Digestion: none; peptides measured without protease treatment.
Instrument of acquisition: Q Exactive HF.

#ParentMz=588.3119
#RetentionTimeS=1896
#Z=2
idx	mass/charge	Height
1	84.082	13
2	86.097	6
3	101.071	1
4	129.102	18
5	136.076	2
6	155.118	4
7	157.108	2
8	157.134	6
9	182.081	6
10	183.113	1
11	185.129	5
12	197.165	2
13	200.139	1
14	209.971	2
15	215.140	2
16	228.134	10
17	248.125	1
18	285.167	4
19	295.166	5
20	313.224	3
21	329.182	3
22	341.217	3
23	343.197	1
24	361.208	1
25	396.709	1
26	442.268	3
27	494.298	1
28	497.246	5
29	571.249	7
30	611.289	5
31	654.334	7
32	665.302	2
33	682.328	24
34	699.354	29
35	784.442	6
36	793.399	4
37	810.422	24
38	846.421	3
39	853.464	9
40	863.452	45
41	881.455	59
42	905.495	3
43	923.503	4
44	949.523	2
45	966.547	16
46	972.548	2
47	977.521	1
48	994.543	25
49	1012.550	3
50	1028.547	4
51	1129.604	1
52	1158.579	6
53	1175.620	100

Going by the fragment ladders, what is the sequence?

Precursor m/z = 588.3119, charge = 2+, neutral mass = 1174.609 Da.

Beginning at water plus a proton (19.018), read the y ions from the C-terminus:
y1 182.081: +163.063 = Y
y2 295.166: +113.085 = L/I
y4 494.298: +199.132 = perhaps A + K (order unknown)
The whole peptide (MH+) lies 681.32 above the last y ion, matching an unread stretch

b ladder, read from the N-terminal end, beginning with a proton (1.007):
b2 285.167: +284.160 = perhaps Q + R (order unknown)
b4 497.246: +212.079 = perhaps D + P (order unknown)
b5 611.289: +114.043 = N
b6 682.328: +71.039 = A
b7 810.422: +128.094 = K
b8 881.455: +71.033 = A
b9 994.543: +113.088 = L/I
From the last b ion to the whole peptide (MH+, less water): 163.06 = Y

From these steps alone: <gap 284.160><gap 212.079>NAKALY. Any L could be I.

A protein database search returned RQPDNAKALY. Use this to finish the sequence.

Gap 284.160 -> RQ (284.160)
Gap 212.079 -> PD (212.080)
Total: 1174.609 Da calculated, 1174.609 Da from the precursor.

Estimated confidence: very high, 99%
Fragment ions: 1175.620 is precursor, 881.455 is b8, 863.452 is b8-H2O, 994.543 is b9, 682.328 is b6, 810.422 is b7, 966.547 is a9, 84.082 is imm K-NH3, 853.464 is a8, 654.334 is a6, 86.097 is imm L/I, 157.134 is internal-AL-CO, 182.081 is y1, 611.289 is b5, 497.246 is b4, 295.166 is y2, 185.129 is internal-AL, 285.167 is b2, 793.399 is b7-NH3, 313.224 is internal-KAL, 665.302 is b6-NH3, 136.076 is imm Y, 494.298 is y4, 396.709 is b7-H2O++, 200.139 is internal-AK, 977.521 is b9-NH3, 101.071 is imm Q